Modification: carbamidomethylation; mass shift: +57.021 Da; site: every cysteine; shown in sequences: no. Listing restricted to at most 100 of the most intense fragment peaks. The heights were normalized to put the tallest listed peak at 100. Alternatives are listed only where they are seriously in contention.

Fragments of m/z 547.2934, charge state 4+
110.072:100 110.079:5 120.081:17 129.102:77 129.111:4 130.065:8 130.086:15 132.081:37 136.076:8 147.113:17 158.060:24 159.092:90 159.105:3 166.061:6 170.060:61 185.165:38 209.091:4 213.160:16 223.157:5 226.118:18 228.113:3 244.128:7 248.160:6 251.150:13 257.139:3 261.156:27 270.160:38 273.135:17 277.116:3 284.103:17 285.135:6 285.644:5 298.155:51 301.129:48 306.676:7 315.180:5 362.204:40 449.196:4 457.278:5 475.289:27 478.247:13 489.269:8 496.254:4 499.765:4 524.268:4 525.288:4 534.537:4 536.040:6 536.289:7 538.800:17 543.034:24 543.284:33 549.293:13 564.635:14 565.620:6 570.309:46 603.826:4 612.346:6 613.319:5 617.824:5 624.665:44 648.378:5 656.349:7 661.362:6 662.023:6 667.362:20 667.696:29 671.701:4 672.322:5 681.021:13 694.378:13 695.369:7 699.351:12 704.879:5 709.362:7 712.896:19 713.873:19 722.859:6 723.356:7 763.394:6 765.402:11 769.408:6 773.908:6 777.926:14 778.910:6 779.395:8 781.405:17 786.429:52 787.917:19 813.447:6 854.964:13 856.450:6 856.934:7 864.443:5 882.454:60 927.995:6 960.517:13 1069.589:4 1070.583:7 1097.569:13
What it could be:
  WKYHFEVVRDTLHLTNK (confident, 99%)
Modifications: none
Chemical formula: C102H152N28O26
Monoisotopic mass: 2185.1433 Da
Error: +0.6 ppm
Share of listed intensity explained: 59%
Protein: Beta-1,3-galactosyl-O-glycosyl-glycoprotein beta-1,6-N-acetylglucosaminyltransferase 3 (GCNT3, O95395)
Taxon: Homo sapiens
Fragment matches: imm H 110.072, imm F 120.081, y1-H2O 129.102, y1-NH3 130.086, imm Y 136.076, y1 147.113, imm W 159.092, int. LH-CO 223.157, y2-NH3 244.128, int. LH 251.150, int. HF-CO 257.139, y2 261.156, int. YH-CO 273.135, int. FE 277.116, int. HF 285.135, b2-NH3 298.155, int. YH 301.129, y5²⁺ 306.676, b2 315.180, y3 362.204, y4-H2O 457.278, y4 475.289, b3 478.247, parent-NH3⁴⁺ 543.034, parent-NH3⁴⁺ iso1 543.284, y14³⁺ 570.309, y5 612.346, y15³⁺ 624.665, y11²⁺ 648.378, y16³⁺ 667.362, y16³⁺ iso1 667.696, b10-NH3²⁺ 672.322, y12²⁺ 712.896, b11-NH3²⁺ 722.859, b11-NH3²⁺ iso1 723.356, y13-NH3²⁺ 777.926, b12-H2O²⁺ 778.910, b12-NH3²⁺ 779.395, y13²⁺ 786.429, b12²⁺ 787.917, y14²⁺ 854.964, b13²⁺ 856.450, y15-NH3²⁺ 927.995

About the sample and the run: Material from Homo sapiens was analysed. The digesting enzyme was trypsin. Method used for fragmentation: HCD.